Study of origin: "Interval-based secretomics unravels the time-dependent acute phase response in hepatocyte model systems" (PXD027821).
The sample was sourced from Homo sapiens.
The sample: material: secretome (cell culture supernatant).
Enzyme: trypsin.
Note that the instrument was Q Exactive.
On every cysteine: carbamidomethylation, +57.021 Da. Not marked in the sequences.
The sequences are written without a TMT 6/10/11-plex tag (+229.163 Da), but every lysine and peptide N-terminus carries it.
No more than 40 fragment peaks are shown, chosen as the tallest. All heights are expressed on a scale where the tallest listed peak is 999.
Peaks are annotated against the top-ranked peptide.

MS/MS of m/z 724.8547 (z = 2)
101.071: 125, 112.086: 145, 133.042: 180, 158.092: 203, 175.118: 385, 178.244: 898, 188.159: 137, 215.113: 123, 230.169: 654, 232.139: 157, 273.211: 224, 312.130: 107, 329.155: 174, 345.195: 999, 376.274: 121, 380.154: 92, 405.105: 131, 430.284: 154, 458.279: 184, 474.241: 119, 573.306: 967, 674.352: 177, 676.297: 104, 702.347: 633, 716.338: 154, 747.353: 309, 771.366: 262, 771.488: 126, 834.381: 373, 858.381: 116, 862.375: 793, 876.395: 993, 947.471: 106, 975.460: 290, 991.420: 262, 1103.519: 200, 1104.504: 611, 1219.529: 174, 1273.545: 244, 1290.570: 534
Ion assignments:
y1 +R: 175.118
y2 +G: 232.139
y4 +QN: 474.241
y6 +CL: 747.353
y7 +E: 876.395
y8 +D: 991.420
y9 +I: 1104.504
b1 +D: 345.195
b2 +I: 458.279
b3 +D: 573.306
b4 +E: 702.347
b5 +C: 862.375
b6 +L: 975.460
b7 +Q: 1103.519
y1-NH3: 158.092
y2-NH3: 215.113
y3-NH3: 329.155
y7-H2O: 858.381
a2: 430.284
a4: 674.352
a5: 834.381
a6: 947.471
parent-NH3++: 716.338
int(DEC): 405.105
Q immonium: 101.071
R-NH3 immonium: 112.086
C(cam) immonium: 133.042
intact tag: 230.169
Match: DIDECLQNGR (prob. 99%)
Modified residues: only the fixed ones; Molecular formula: C55[13C]4H98N17[15N]O22S; Share of listed intensity explained: 76%; Bonds covered: 9 of 9; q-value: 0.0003; Taxon: Homo sapiens; Observed mass: 1447.695 Da